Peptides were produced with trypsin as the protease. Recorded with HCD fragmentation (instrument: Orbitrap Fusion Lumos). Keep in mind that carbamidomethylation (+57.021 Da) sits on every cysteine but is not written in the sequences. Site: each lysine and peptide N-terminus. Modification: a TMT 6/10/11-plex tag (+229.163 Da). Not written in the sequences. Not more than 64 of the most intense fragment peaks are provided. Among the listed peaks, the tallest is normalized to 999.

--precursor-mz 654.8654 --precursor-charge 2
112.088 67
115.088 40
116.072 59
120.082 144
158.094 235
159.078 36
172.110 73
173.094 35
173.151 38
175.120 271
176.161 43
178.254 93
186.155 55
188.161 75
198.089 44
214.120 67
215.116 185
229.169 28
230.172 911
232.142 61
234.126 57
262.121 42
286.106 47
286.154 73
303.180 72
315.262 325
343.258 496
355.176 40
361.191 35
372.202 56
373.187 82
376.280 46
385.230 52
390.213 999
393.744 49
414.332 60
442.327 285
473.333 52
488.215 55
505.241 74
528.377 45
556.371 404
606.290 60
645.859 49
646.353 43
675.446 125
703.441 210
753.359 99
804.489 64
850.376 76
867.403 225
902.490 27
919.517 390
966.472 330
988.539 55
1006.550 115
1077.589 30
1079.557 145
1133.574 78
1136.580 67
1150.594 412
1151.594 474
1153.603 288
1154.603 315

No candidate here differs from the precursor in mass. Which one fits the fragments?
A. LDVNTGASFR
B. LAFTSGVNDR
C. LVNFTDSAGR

Candidate C. b and y ions with a match: 3 for A, 3 for B and 17 for C.

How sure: very high
Annotated peaks: imm(R-NH3) 112.088 | imm(F) 120.082 | y1-NH3 158.094 | internal-SA 159.078 | y1 175.120 | internal-VN 214.120 | y2-NH3 215.116 | whole tag 230.172 | y2 232.142 | internal-NF-CO 234.126 | internal-NF 262.121 | y3-NH3 286.154 | y3 303.180 | a1 315.262 | b1 343.258 | internal-VNF 361.191 | y4-H2O 372.202 | y4-NH3 373.187 | y4 390.213 | a2 414.332 | b2 442.327 | y5-NH3 488.215 | y5 505.241 | a3 528.377 | b3 556.371 | y6 606.290 | precursor-H2O 2+ 645.859 | precursor-NH3 2+ 646.353 | a4 675.446 | b4 703.441 | y7 753.359 | b5 804.489 | y8-NH3 850.376 | y8 867.403 | b6-NH3 902.490 | b6 919.517 | y9 966.472 | b7-H2O 988.539 | b7 1006.550 | b8 1077.589